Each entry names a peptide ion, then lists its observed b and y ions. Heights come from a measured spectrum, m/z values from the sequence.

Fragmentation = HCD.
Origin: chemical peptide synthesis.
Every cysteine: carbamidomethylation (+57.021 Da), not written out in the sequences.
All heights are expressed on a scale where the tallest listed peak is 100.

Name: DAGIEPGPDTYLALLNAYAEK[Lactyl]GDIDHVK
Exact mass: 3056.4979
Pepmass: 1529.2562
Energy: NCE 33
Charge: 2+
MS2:
(187.071, 25.8) b2
(244.093, 100.0) b3
(357.177, 40.0) b4
(383.240, 70.6) y3
(486.219, 10.8) b5
(498.267, 37.4) y4
(611.351, 48.6) y5
(726.378, 10.6) y6
(783.400, 69.0) y7
(983.516, 53.9) y8
(1112.558, 38.0) y9
(1116.484, 9.5) b11
(1183.595, 65.3) y10
(1229.568, 13.1) b12
(1286.650, 25.8) y23 2+
(1346.659, 50.0) y11
(1417.696, 47.1) y12
(1531.739, 62.5) y13
(1644.823, 50.5) y14
(1757.907, 27.1) y15
(1828.944, 32.4) y16
(1942.028, 13.4) y17
END

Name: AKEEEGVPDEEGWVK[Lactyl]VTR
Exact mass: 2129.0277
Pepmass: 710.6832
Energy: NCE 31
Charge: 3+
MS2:
(175.119, 36.1) y1
(200.139, 18.5) b2
(276.167, 39.6) y2
(288.179, 7.2) y4 2+
(329.182, 5.0) b3
(337.713, 8.1) y5 2+
(375.235, 45.9) y3
(430.753, 6.3) y6 2+
(458.225, 6.5) b4
(459.264, 3.2) y7 2+
(478.222, 0.6) b9 2+
(542.743, 2.4) b10 2+
(575.351, 84.5) y4
(587.267, 7.2) b5
(607.265, 0.4) b11 2+
(644.289, 9.3) b6
(674.420, 100.0) y5
(694.346, 41.9) y11 2+
(728.815, 5.3) b13 2+
(743.357, 57.3) b7
(778.349, 0.9) b14 2+
(860.499, 32.4) y6
(917.520, 57.7) y7
(955.437, 4.4) b9
(1046.563, 8.7) y8
(1084.479, 6.9) b10
(1175.605, 13.4) y9
(1213.522, 2.7) b11
(1270.543, 6.2) b12
(1290.632, 6.4) y10
(1387.685, 2.6) y11
(1456.623, 1.1) b13
(1555.691, 2.9) b14
END

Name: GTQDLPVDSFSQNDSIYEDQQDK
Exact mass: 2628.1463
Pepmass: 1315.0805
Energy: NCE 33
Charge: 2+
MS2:
(147.113, 16.4) y1
(159.076, 18.6) b2
(262.140, 33.4) y2
(287.135, 12.4) b3
(390.198, 19.8) y3
(402.162, 84.9) b4
(515.246, 32.3) b5
(518.257, 56.2) y4
(633.284, 74.7) y5
(762.326, 36.0) y6
(925.390, 100.0) y7
(1125.506, 59.0) y9
(1354.576, 22.1) y11
(1569.666, 23.6) y13
END

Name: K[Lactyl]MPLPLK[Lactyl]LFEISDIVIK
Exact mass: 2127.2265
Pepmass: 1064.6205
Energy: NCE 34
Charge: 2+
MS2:
(147.113, 49.9) y1
(260.197, 49.5) y2
(332.164, 100.0) b2
(359.265, 25.0) y3
(429.217, 71.4) b3
(472.349, 33.8) y4
(542.301, 26.9) b4
(587.376, 12.2) y5
(674.408, 35.3) y6
(787.492, 29.3) y7
(793.974, 34.9) y13 2+
(916.535, 39.8) y8
(1063.603, 91.3) y9
(1176.688, 78.7) y10
(1376.804, 40.3) y11
(1489.888, 14.6) y12
(1586.940, 83.8) y13
(1797.077, 14.5) y15
END

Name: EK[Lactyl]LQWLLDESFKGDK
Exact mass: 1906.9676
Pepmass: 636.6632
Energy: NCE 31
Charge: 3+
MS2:
(147.113, 54.3) y1
(222.129, 7.1) b3 2+
(224.132, 2.7) y4 2+
(262.140, 17.7) y2
(319.161, 34.9) y3
(330.166, 46.0) b2
(341.182, 5.6) y6 2+
(379.198, 7.3) b5 2+
(405.703, 2.4) y7 2+
(443.250, 29.2) b3
(447.256, 24.8) y4
(463.217, 26.6) y8 2+
(519.759, 53.4) y9 2+
(571.309, 9.3) b4
(576.301, 26.7) y10 2+
(594.325, 15.8) y5
(669.340, 26.3) y11 2+
(681.357, 40.2) y6
(733.370, 5.1) y12 2+
(757.388, 28.6) b5
(789.912, 30.6) y13 2+
(795.414, 3.1) b12 2+
(810.399, 32.6) y7
(870.472, 20.2) b6
(925.426, 100.0) y8
(983.556, 0.8) b7
(1038.510, 57.1) y9
(1151.594, 30.4) y10
(1337.674, 13.1) y11
END

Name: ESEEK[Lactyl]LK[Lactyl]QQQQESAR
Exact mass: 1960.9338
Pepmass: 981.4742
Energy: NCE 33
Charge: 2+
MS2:
(175.119, 59.7) y1
(217.082, 4.6) b2
(246.156, 8.0) y2
(333.188, 36.1) y3
(346.124, 9.2) b3
(462.231, 14.5) y4
(475.167, 6.6) b4
(590.289, 20.3) y5
(675.283, 14.5) b5
(718.348, 30.5) y6
(788.367, 7.9) b6
(846.406, 46.2) y7
(974.465, 83.3) y8
(988.483, 4.5) b7
(1174.581, 100.0) y9
(1287.665, 61.0) y10
(1487.781, 11.1) y11
END

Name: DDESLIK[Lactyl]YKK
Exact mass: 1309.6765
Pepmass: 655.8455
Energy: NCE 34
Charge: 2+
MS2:
(147.113, 82.2) y1
(231.061, 79.6) b2
(275.208, 39.2) y2
(360.104, 33.8) b3
(432.781, 20.2) y6 2+
(438.271, 41.2) y3
(447.136, 25.4) b4
(638.387, 76.1) y4
(751.471, 100.0) y5
(864.555, 57.6) y6
(951.587, 84.7) y7
END

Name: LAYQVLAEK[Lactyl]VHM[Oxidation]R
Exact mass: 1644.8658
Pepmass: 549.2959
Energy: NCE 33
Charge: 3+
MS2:
(175.119, 60.4) y1
(185.128, 86.5) b2
(230.110, 3.7) y3 2+
(322.154, 27.3) y2
(348.192, 8.9) b3
(379.703, 11.5) y5 2+
(444.224, 23.5) y6 2+
(459.213, 61.8) y3
(476.250, 10.9) b4
(479.742, 62.3) y7 2+
(536.284, 80.2) y8 2+
(558.282, 48.2) y4
(575.319, 12.6) b5
(585.819, 69.6) y9 2+
(649.848, 15.3) y10 2+
(731.380, 25.9) y11 2+
(758.398, 38.5) y5
(766.898, 12.1) y12 2+
(887.440, 42.1) y6
(958.477, 100.0) y7
(1071.562, 68.3) y8
(1170.630, 35.2) y9
END

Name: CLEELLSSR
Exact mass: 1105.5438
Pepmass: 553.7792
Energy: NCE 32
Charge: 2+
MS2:
(175.119, 55.7) y1
(262.151, 5.8) y2
(274.122, 42.3) b2
(349.183, 29.6) y3
(403.165, 12.6) b3
(417.222, 0.3) y7 2+
(462.267, 48.7) y4
(532.207, 12.8) b4
(575.351, 49.2) y5
(645.291, 8.4) b5
(704.394, 46.1) y6
(833.436, 100.0) y7
(845.407, 7.9) b7
(946.520, 10.9) y8
END

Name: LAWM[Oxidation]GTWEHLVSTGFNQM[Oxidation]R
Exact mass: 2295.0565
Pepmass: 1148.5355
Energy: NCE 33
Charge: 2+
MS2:
(175.119, 100.0) y1
(185.128, 54.0) b2
(956.425, 69.0) y8
(1168.578, 84.9) y10
END

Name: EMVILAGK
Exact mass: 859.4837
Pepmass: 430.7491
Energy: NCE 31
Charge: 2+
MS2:
(147.113, 20.6) y1
(204.134, 46.8) y2
(251.173, 1.9) y5 2+
(261.090, 12.8) b2
(275.171, 74.2) y3
(300.708, 2.4) y6 2+
(360.159, 3.6) b3
(366.228, 1.2) y7 2+
(388.255, 100.0) y4
(473.243, 0.7) b4
(501.340, 67.6) y5
(586.327, 0.3) b5
(600.408, 41.7) y6
(731.448, 2.1) y7
END

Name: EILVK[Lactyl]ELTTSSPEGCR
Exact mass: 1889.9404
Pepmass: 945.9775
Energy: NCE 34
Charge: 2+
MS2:
(175.119, 24.9) y1
(243.134, 100.0) b2
(356.218, 74.8) b3
(392.171, 5.1) y3
(455.286, 13.4) b4
(655.403, 12.4) b5
(784.445, 12.0) b6
END